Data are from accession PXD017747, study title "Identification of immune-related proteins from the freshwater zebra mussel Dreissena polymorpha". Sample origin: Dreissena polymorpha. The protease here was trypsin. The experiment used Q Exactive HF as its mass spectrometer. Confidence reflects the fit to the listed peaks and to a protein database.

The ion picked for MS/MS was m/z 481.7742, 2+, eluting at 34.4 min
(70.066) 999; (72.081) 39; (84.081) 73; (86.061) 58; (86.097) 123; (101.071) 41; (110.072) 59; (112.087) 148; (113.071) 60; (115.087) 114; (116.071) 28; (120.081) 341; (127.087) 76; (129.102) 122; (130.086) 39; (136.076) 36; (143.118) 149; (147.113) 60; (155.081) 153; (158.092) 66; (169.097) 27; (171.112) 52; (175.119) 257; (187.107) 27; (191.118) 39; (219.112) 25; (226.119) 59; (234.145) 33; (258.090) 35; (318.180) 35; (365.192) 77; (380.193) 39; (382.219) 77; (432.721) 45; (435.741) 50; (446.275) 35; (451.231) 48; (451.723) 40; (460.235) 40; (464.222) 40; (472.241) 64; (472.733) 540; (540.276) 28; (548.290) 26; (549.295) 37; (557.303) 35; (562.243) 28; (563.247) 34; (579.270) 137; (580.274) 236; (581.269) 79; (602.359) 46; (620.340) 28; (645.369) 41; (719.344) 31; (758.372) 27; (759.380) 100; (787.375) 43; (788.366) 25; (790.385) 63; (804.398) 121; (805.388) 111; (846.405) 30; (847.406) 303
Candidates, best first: {"GLFAQGAK(+43.01)K": 0.40, "anything else": 0.60}
Ion assignments: {"84.08": "K-NH3 immonium", "86.10": "L/I immonium", "101.07": "Q immonium", "120.08": "F immonium", "129.10": "y1-H2O", "130.09": "y1-NH3", "143.12": "a2", "147.11": "y1", "171.11": "b2", "318.18": "b3", "446.28": "y4", "557.30": "y5-NH3", "645.37": "y6"}